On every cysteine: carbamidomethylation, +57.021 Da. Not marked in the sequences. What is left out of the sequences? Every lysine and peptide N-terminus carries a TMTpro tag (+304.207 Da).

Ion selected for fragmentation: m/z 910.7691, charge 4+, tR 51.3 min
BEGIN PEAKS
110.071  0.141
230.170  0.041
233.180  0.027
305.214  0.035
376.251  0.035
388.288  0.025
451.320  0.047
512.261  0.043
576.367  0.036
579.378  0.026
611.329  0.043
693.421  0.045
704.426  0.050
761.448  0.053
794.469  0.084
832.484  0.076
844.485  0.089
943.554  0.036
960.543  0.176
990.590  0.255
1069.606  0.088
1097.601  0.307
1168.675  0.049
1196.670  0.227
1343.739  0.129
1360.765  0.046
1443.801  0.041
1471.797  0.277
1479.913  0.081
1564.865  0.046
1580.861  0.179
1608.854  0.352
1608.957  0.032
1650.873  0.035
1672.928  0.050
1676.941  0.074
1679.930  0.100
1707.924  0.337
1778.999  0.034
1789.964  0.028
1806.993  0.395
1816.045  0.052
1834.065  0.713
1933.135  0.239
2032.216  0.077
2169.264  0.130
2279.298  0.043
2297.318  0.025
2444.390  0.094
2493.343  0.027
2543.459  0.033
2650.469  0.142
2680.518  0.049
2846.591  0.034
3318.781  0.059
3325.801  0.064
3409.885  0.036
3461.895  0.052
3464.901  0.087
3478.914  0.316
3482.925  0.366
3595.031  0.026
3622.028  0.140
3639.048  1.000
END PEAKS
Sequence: ATVQGAQHVFQHVVPQEGKPVTNQK [99%]
Chemical formula: C144[13C]21H266N40[15N]6O45; Monoisotopic mass: 3639.0467 Da; Error: +0.2 ppm; Explained intensity: 68%; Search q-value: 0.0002; Source protein: Bleomycin hydrolase (Blmh, P70645); Residues whose order the peaks leave open: T2-V3, P15-Q16, G18-K19, P20-V21
Assignments: y1 451.320, y2 579.378, y3 693.421, y4 794.469, y6 990.590, y8 1479.913, y9 1608.957, y11 1834.065, y12 1933.135, y13 2032.216, y14 2169.264, y15 2297.318, y16 2444.390, y17 2543.459, y18 2680.518, b1 376.251, b3 576.367, b4 704.426, b5 761.448, b6 832.484, b7 960.543, b8 1097.601, b9 1196.670, b10 1343.739, b11 1471.797, b12 1608.854, b13 1707.924, b14 1806.993, b19 2650.469, b21 2846.591, y11-H2O 1816.045, y15-H2O 2279.298, b14-NH3 1789.964, a8 1069.606, a9 1168.675, a11 1443.801, a12 1580.861, a13 1679.930, a14 1778.999, int. QHVF 512.261, int. PQEGK 844.485, immonium H 110.071, tag ion 305.214

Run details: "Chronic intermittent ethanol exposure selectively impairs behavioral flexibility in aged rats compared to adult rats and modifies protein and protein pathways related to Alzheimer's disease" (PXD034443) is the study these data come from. The sample under study is from Rattus norvegicus. Recorded for this sample: material: hippocampus; time: aged (70 weeks old at start); tmt mix: ethanol gavage and water gavage rats; fraction: 11. The sample was digested using trypsin. The peptides were measured on Q Exactive HF.